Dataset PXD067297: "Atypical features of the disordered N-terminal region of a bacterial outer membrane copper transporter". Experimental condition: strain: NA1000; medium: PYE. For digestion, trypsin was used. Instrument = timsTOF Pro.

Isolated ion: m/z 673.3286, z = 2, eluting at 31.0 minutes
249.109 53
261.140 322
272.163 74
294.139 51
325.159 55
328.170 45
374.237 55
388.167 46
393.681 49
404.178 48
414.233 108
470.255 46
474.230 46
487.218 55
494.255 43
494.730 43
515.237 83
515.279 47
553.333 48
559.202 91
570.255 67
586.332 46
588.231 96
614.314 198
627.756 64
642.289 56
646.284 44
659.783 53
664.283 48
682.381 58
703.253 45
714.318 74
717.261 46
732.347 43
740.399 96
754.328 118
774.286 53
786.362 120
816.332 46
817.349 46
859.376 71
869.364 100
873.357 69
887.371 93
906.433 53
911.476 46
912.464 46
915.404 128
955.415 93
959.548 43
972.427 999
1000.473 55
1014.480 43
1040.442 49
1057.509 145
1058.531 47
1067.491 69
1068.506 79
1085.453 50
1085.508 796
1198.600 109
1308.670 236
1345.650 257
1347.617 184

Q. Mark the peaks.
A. y7 (732.347) | b5 (414.233) | b7 +AE (614.314) | b9 +GD (786.362) | b10 +E (915.404) | b11 +G (972.427) | b12 +L (1085.508) | b13 +L (1198.600) | b12-H2O (1067.491) | a12 (1057.509) | p (1345.650)

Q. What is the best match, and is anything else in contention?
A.
#1 VVAGSAEGDEGLLE [near certain, 99%]

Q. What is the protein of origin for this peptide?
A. Histidine--tRNA ligase (hisS, Q9A2P3), residues 266 to 279.

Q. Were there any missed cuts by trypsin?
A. Zero missed sites.

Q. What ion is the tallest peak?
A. Assignment for m/z 972.427: b11, i.e. the first 11 residues (VVAGSAEGDEG), charge 1+.

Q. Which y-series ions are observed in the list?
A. y7.